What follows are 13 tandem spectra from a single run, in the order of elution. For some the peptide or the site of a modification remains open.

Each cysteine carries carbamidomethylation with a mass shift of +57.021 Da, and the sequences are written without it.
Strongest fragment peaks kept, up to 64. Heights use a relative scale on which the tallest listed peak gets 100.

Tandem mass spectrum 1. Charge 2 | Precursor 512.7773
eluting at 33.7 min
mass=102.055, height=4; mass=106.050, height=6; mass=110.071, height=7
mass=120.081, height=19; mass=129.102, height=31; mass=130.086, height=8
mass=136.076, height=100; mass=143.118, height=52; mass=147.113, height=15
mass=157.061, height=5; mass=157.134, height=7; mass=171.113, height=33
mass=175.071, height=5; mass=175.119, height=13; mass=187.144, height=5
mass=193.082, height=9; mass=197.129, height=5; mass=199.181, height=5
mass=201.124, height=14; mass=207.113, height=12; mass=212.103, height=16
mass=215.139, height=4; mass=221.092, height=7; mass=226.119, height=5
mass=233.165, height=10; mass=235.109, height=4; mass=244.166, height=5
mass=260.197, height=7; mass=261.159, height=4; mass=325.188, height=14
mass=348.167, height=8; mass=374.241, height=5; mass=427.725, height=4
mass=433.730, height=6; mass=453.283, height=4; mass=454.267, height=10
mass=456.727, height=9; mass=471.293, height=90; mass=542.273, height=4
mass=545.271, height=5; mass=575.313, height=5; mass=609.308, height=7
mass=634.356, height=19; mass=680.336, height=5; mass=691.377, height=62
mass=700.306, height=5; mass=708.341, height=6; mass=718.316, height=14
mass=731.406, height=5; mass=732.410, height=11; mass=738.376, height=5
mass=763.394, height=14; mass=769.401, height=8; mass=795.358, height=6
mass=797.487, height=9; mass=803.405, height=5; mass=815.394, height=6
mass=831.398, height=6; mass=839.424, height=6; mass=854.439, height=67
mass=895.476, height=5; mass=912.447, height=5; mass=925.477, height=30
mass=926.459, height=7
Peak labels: [(147.113, "y1 +K"), (260.197, "y2 +L"), (374.241, "y3 +N"), (471.293, "y4 +P"), (634.356, "y5 +Y"), (691.377, "y6 +G"), (854.439, "y7 +Y"), (427.725, "y7++"), (925.477, "y8 +A"), (171.113, "b2 +VA"), (129.102, "y1-H2O"), (130.086, "y1-NH3"), (453.283, "y4-H2O"), (454.267, "y4-NH3"), (143.118, "a2"), (207.113, "int. AY-CO"), (212.103, "int. PN"), (221.092, "int. YG"), (235.109, "int. AY"), (325.188, "int. PNL"), (136.076, "imm(Y)")]
Possible peptides:
1. VAYGYPNLK - 99%
Modifications: none | Error: +1.1 ppm | Explained intensity: 66% | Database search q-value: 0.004 | Neutral mass: 1023.540 Da | Termini: one end was not made by the enzyme | Order not shown by the fragments: none

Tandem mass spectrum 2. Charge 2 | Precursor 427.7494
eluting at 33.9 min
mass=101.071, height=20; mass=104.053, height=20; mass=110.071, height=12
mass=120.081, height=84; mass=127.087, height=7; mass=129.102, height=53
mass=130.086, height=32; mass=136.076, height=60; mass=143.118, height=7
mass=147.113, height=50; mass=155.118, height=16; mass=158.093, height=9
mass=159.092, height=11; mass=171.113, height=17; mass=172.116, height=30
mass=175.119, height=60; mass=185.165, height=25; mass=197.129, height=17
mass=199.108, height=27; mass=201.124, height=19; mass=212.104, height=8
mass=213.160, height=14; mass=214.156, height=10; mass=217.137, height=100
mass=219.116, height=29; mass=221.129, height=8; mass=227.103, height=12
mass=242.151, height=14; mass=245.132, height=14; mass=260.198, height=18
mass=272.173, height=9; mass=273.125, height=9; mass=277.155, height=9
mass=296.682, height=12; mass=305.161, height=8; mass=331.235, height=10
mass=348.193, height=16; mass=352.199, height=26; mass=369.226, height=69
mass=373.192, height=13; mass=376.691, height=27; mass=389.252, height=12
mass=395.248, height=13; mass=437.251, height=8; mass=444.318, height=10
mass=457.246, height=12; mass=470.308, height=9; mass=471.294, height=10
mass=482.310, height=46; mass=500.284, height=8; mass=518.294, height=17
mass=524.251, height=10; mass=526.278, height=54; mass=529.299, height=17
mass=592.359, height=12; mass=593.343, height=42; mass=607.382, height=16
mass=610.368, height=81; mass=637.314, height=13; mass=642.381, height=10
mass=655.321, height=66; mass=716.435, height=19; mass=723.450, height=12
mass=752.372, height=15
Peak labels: [(147.113, "y1 +K"), (260.198, "y2 +I"), (331.235, "y3 +A"), (444.318, "y4 +L"), (607.382, "y5 +Y"), (129.102, "y1-H2O"), (130.086, "y1-NH3"), (219.116, "a2"), (395.248, "prec-CH4SO++"), (104.053, "imm(M)"), (136.076, "imm(Y)")]
Possible peptides:
1. M[Oxidation]VYLAIK with an M+1 precursor - 90%
Modifications: oxidation on M1 | Explained intensity: 20% | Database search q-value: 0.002 | Neutral mass: 853.484 Da (M+1 peak) | Order not shown by the fragments: M1-V2

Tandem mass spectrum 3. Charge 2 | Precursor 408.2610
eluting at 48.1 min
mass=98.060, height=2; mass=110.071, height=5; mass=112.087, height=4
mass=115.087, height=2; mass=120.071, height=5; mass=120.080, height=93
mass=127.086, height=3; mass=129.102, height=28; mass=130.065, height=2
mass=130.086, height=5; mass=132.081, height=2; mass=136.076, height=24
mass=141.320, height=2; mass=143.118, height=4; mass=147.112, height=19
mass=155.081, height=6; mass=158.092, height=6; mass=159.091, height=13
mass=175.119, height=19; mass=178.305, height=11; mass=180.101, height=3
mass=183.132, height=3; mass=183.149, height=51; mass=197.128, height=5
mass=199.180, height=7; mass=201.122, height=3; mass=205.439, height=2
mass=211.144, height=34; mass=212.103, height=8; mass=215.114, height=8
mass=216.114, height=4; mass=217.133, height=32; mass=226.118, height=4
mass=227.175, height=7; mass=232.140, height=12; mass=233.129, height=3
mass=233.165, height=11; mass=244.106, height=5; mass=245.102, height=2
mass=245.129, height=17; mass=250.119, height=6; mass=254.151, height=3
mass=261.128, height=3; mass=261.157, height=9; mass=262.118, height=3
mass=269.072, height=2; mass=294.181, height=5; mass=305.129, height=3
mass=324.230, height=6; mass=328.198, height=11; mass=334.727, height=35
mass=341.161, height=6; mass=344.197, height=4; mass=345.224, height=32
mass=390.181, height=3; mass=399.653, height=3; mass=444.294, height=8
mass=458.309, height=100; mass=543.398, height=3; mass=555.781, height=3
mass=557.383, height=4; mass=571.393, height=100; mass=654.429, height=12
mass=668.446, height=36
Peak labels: [(175.119, "y1 +R"), (232.140, "y2 +G"), (345.224, "y3 +L"), (458.309, "y4 +L"), (571.393, "y5 +I"), (158.092, "y1-NH3"), (215.114, "y2-NH3"), (328.198, "y3-NH3"), (226.118, "b2-H2O"), (112.087, "imm(R-NH3)")]
Possible peptides:
1. KDILLGR with an M+1 precursor - 30%
2. KDLLIGR with an M+1 precursor - 30%
3. KDILIGR with an M+1 precursor - 30%
Neutral mass: 814.507 Da (M+1 peak)

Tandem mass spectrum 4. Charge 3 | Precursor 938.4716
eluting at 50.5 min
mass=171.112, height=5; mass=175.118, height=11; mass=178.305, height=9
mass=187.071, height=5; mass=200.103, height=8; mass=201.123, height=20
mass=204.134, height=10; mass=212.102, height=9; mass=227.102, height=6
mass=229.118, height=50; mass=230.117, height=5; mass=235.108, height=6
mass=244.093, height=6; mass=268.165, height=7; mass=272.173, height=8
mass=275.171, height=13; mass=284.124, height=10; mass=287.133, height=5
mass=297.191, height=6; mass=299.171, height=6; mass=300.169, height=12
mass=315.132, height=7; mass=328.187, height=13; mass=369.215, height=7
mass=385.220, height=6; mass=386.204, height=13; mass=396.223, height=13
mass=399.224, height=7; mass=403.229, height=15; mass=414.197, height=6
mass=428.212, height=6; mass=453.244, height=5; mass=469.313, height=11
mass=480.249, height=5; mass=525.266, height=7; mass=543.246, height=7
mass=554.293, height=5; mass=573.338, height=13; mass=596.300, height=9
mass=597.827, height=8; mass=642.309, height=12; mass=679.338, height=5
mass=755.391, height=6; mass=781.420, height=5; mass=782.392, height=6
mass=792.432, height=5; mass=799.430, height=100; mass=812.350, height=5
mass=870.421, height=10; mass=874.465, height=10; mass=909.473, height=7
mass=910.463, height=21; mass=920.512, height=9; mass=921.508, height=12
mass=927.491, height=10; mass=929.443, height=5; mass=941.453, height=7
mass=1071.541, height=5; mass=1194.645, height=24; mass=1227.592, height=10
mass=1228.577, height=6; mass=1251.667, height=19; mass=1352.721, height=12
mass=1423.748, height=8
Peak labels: no assignments
Possible peptides: not identified
Neutral mass: 2812.393 Da

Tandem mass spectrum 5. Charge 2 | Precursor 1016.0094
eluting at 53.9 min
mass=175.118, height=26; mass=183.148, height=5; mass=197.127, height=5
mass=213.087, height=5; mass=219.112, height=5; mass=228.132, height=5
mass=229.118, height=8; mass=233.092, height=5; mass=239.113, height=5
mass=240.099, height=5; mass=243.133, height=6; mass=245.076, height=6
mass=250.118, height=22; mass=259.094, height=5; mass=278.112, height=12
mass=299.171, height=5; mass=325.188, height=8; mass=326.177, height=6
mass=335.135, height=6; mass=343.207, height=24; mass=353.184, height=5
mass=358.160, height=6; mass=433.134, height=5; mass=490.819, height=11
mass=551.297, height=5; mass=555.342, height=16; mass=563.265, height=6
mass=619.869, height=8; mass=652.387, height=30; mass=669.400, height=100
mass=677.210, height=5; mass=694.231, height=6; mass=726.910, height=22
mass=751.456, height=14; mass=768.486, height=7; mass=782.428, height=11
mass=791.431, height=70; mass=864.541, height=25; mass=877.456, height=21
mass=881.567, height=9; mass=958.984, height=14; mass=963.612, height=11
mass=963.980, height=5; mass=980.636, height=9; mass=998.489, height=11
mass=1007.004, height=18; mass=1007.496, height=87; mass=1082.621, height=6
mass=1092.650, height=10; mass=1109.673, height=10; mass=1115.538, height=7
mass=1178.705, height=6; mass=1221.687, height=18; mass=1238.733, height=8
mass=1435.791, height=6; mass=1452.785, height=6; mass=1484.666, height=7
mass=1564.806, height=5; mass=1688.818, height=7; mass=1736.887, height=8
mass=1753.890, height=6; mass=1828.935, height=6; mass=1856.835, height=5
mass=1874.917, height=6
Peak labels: no assignments
Possible peptides: no peptide assigned
Neutral mass: 2030.004 Da

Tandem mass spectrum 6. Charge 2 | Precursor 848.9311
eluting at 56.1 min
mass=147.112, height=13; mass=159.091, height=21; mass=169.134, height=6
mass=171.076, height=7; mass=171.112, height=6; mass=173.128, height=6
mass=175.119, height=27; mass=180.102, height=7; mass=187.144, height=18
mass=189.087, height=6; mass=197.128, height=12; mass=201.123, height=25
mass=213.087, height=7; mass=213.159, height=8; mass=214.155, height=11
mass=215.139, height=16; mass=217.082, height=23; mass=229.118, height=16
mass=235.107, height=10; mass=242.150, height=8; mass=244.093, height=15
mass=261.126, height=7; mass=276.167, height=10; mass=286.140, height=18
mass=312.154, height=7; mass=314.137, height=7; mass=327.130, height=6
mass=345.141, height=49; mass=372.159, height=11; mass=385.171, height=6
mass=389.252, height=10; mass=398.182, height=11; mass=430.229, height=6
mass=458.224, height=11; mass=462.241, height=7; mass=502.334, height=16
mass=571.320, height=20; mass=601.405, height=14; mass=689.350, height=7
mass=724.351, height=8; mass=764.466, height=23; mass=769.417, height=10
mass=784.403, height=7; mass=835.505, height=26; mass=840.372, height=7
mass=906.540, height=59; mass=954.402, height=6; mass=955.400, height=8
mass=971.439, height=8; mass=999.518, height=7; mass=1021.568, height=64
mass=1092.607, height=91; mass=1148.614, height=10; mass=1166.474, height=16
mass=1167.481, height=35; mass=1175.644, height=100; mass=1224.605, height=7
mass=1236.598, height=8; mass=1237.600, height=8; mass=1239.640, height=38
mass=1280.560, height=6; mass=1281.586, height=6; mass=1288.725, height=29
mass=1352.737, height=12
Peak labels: no assignments
Possible peptides: no peptide assigned
Neutral mass: 1695.848 Da

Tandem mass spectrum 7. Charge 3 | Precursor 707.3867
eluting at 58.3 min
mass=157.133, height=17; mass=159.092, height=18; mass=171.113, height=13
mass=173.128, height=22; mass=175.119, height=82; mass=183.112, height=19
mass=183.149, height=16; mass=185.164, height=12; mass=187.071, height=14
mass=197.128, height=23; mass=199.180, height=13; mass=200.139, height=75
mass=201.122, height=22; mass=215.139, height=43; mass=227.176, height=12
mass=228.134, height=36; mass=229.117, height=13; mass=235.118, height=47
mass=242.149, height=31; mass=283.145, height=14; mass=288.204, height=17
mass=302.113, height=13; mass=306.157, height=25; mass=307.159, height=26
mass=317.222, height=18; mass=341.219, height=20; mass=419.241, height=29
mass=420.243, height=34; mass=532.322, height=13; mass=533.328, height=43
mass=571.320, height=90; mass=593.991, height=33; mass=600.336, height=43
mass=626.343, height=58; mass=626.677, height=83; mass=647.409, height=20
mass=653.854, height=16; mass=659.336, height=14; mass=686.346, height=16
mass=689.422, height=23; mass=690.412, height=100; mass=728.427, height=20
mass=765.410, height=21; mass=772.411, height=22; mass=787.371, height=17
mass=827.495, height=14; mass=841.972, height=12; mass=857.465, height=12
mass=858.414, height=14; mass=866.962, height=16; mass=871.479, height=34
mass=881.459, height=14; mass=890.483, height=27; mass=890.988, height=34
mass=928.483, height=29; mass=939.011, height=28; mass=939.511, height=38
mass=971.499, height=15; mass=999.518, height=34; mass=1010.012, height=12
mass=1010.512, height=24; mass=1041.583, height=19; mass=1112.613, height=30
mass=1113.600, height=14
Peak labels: [(600.336, "y5"), (728.427, "y6 +K"), (827.495, "y7 +V"), (890.483, "y15++"), (228.134, "b2 +NL"), (341.219, "b3 +L"), (866.962, "b15++"), (881.459, "y15-H2O++"), (200.139, "a2"), (890.988, "y15++ M+1")]
Possible peptides:
1. NLLQFFSN[Deamidated]TNIVKPDQIK - 30%
2. NLLQFFSNTN[Deamidated]IVKPDQIK - 25%
3. NLLQ[Deamidated]FFSNTNIVKPDQIK - 5%
Neutral mass: 2119.138 Da

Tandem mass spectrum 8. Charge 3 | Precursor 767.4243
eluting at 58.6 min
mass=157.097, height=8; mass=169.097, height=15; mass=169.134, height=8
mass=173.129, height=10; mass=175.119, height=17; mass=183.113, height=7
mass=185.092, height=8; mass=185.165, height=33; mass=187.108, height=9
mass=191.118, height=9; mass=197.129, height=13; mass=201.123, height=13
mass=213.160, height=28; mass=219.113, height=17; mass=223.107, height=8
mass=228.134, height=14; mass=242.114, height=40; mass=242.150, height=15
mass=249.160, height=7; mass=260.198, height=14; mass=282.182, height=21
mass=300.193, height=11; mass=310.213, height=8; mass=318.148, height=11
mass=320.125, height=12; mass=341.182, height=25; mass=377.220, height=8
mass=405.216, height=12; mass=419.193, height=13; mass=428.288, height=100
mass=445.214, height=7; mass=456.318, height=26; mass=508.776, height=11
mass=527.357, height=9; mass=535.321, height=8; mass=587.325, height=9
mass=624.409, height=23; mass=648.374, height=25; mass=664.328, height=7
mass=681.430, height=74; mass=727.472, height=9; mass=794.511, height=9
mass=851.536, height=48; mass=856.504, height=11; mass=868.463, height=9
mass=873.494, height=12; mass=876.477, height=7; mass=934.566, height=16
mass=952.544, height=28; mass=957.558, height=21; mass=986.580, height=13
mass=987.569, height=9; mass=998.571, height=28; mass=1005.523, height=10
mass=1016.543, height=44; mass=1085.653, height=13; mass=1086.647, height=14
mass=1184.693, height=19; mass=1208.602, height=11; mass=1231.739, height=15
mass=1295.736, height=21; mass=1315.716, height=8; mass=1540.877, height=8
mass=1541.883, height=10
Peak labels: [(175.119, "y1 +R"), (157.097, "b2 +GV"), (228.134, "b3 +A"), (681.430, "b8"), (794.511, "b9 +L"), (1295.736, "b14")]
Possible peptides:
1. GVAVLGIALIAMGEEIGAEM[Oxidation]ALR - 50%
Neutral mass: 2299.251 Da

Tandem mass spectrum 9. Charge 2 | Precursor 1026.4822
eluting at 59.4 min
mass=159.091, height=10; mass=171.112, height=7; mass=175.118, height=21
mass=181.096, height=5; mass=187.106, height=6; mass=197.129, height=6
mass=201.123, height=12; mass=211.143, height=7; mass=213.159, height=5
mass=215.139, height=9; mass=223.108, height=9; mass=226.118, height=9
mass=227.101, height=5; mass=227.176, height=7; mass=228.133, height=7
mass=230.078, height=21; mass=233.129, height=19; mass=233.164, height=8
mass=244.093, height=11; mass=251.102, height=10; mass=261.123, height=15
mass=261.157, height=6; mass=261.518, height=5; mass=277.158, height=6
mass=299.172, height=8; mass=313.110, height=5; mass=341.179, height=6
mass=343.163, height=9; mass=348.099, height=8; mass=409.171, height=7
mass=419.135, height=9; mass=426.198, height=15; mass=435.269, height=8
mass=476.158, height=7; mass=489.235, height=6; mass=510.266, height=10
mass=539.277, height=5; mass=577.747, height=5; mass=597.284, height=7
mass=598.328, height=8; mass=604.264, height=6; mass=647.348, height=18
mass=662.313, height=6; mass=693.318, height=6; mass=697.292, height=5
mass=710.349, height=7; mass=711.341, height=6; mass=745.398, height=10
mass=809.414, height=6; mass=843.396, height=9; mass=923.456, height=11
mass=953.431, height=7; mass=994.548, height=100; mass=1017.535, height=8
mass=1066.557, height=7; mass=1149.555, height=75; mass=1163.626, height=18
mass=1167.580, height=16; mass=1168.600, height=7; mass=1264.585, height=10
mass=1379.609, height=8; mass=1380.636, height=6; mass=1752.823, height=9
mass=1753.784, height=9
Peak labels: [(175.118, "y1 +R"), (435.269, "y3 +FI"), (647.348, "y5 +PD"), (923.456, "y7 +FE"), (1149.555, "y9 +PE"), (1264.585, "y10 +D"), (1379.609, "y11 +D"), (1752.823, "y14 +PYL"), (171.112, "b2 +AV"), (299.172, "b3 +Q"), (489.235, "int. PYLD"), (604.264, "int. PYLDD")]
Possible peptides:
1. AVQPYLDDPEFEPDFIR with an M+1 precursor - 55%
2. AVQ[Deamidated]PYLDDPEFEPDFIR - 35%
Neutral mass: 2050.950 Da (M+1 peak)

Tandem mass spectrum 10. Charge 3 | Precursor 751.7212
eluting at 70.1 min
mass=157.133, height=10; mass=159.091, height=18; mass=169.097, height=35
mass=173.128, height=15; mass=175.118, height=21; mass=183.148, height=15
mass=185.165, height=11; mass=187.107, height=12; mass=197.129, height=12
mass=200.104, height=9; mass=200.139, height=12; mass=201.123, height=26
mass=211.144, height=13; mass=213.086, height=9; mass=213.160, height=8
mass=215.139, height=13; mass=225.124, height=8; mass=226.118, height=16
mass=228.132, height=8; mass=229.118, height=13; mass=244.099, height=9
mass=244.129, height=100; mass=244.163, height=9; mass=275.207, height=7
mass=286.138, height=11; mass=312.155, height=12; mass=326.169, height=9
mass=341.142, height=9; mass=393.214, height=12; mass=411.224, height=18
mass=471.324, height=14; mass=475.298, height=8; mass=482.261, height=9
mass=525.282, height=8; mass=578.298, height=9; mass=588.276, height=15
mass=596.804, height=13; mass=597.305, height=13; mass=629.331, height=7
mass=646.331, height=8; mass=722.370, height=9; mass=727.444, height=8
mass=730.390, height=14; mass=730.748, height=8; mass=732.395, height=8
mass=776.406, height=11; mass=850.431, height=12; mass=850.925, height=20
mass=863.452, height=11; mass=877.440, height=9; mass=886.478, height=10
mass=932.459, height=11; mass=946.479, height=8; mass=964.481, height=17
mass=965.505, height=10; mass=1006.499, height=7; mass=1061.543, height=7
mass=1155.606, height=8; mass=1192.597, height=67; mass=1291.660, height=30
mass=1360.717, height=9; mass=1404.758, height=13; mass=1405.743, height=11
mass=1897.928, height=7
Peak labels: [(244.129, "y3 +PAG"), (1061.543, "y12"), (629.331, "b5"), (776.406, "b6 +F"), (877.440, "b7 +T"), (964.481, "b8 +S"), (1192.597, "b10 +LD"), (596.804, "b10++"), (1291.660, "b11 +V"), (646.331, "b11++"), (1404.758, "b12 +L"), (226.118, "y3-H2O"), (946.479, "b8-H2O"), (588.276, "b10-NH3++"), (722.370, "b13-H2O++"), (597.305, "b10++ M+1")]
Possible peptides:
1. FLRPDFTSLDVLGFGSSGIPAG - 90%
Modifications: none | Error: -2.6 ppm | Explained intensity: 38% | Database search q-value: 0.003 | Neutral mass: 2252.142 Da | Termini: one end was not made by the enzyme | Order not shown by the fragments: F1-D5, L9-D10, G13-I19, P20-G22

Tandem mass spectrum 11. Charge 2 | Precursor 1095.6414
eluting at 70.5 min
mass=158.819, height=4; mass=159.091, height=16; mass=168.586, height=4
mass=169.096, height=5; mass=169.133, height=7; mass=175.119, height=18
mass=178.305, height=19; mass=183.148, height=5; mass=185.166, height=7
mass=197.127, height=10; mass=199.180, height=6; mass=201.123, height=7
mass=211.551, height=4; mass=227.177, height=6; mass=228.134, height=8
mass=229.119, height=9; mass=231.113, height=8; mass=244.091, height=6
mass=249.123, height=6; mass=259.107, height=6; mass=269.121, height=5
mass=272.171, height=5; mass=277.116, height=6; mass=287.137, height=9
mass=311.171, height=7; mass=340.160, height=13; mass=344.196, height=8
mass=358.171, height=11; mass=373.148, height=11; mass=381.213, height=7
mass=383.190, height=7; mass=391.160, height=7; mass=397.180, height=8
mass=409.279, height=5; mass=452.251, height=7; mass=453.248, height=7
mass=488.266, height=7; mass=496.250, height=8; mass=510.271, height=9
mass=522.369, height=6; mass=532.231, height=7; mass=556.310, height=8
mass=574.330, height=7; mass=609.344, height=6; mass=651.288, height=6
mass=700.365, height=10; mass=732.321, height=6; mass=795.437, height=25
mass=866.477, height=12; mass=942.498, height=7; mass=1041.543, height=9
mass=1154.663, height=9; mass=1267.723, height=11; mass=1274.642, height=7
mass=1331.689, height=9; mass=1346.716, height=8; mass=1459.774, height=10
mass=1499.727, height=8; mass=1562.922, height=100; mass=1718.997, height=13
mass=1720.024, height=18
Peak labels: [(175.119, "y1 +R"), (700.365, "y7"), (942.498, "y9 +LE"), (1154.663, "y11 +LV"), (1267.723, "y12 +L"), (1562.922, "y15 +PVV"), (1718.997, "y17 +GV"), (287.137, "b4"), (358.171, "b5 +A"), (269.121, "b4-H2O"), (340.160, "b5-H2O"), (453.248, "b6-H2O"), (510.271, "b7-H2O"), (609.344, "b8-H2O"), (244.091, "int. EGG"), (409.279, "int. PVVL")]
Possible peptides:
1. SAAGAIGVPVVLLVLEGGPNTVR with an M+1 precursor - 90%
Modifications: none | Explained intensity: 39% | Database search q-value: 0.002 | Neutral mass: 2189.268 Da (M+1 peak) | Order not shown by the fragments: S1-G4, G7-V8, P9-V11, L13-V14, L15-E16, G17-V22

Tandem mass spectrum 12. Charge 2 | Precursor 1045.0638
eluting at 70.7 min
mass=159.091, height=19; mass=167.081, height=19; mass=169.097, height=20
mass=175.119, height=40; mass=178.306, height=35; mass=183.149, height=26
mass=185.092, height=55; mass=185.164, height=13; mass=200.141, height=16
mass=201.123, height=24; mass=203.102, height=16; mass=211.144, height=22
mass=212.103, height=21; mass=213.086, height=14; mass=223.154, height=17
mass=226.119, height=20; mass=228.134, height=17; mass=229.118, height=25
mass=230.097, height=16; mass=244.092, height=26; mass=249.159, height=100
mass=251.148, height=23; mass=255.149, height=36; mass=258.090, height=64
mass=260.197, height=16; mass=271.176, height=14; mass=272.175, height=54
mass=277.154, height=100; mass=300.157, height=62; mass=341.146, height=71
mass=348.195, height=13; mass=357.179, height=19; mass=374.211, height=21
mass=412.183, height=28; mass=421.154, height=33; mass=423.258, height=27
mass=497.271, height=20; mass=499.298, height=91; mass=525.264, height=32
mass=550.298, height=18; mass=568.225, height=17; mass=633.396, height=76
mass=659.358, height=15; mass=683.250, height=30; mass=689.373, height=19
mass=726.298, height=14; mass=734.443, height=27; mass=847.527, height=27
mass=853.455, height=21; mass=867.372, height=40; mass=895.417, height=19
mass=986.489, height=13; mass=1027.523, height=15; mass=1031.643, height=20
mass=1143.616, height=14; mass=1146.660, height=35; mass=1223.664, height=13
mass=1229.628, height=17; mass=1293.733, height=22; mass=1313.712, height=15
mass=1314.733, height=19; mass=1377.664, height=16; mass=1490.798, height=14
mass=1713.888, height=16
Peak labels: [(260.197, "y2 +LK"), (423.258, "y3 +Y"), (633.396, "y5 +PL"), (734.443, "y6 +T"), (847.527, "y7 +I"), (1031.643, "y9 +AI"), (1293.733, "y11 +FD"), (1713.888, "y14 +PCY"), (277.154, "b2 +YL"), (249.159, "a2"), (300.157, "int. DAI"), (421.154, "int. PCY"), (568.225, "int. PCYF"), (683.250, "int. PCYFD")]
Possible peptides:
1. YLVPCYFDAIITPLYLK - 99%
Modifications: only the fixed ones | Error: +6.0 ppm | Explained intensity: 31% | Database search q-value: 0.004 | Neutral mass: 2088.113 Da | Order not shown by the fragments: Y1-L2, P4-Y6, F7-D8, A9-I10, P13-L14, L16-K17

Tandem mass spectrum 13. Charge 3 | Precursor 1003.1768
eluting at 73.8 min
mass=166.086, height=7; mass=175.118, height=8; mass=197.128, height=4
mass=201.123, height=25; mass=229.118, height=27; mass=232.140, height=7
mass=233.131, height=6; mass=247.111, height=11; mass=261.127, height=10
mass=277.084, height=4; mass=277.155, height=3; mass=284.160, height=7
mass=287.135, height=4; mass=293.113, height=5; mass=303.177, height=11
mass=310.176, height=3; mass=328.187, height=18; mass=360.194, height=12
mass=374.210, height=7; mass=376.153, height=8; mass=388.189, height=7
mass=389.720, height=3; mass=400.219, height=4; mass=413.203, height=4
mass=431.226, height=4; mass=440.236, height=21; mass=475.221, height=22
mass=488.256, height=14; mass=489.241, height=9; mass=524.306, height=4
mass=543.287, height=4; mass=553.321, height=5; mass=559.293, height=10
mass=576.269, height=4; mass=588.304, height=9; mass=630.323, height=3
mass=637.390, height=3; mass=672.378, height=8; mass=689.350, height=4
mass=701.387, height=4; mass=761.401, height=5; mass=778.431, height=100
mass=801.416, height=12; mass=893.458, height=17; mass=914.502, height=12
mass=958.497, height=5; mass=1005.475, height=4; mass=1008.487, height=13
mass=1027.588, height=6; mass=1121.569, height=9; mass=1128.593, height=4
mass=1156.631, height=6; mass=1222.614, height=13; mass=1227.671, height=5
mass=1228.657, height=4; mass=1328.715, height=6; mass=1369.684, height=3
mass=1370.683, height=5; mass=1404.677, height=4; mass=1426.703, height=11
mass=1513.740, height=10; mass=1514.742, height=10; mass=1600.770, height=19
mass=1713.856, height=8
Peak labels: no assignments
Possible peptides: unassigned
Neutral mass: 3006.509 Da

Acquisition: Coral skeleton with tissue was lysed in 5% SDS by brushing and tip sonication, then reduced (DTT), alkylated (CAA) and trypsin-digested on micro S-traps; label-free bottom-up LC-MS/MS on an Orbitrap Fusion Lumos. The sample: organism: Meandrina meandrites; material: coral nubbin (tissue with skeleton). Proteolysis was carried out with trypsin. MS/MS acquired on Orbitrap Fusion Lumos.